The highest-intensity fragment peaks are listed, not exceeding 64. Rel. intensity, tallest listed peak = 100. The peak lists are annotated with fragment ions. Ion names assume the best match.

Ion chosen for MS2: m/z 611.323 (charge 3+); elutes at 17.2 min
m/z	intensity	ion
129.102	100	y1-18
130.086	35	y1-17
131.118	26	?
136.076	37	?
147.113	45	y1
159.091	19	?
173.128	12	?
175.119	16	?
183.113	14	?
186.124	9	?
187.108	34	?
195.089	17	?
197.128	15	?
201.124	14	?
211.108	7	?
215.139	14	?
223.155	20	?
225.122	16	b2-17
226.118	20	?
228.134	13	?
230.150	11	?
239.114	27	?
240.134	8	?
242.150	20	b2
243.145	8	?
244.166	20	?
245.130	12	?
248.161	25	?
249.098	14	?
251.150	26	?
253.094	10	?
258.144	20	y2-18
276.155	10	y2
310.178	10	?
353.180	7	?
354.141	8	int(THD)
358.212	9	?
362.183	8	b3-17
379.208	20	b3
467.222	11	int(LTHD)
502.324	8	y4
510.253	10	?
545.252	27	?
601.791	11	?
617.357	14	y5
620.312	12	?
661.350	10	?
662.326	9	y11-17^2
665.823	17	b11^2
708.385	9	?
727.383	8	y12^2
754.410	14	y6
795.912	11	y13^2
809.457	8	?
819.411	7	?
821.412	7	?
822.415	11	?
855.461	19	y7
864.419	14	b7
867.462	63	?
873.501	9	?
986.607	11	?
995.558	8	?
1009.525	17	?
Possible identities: {"LQHLENELTHDIIT[Formyl]K": "80%"}
Precursor neutral mass: 1830.947 Da

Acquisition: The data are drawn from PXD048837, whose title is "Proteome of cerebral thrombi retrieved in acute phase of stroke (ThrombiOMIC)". The sample is from Homo sapiens. Conditions of this sample: material: cerebral thrombus; clinical group: acute ischemic stroke with large vessel occlusion; treatment: mechanical thrombectomy; extract: gel portion 130-40 kDa, in-gel tryptic digest. Proteins were proteolysed with trypsin. Fragment spectra were generated by HCD and measured on Q Exactive.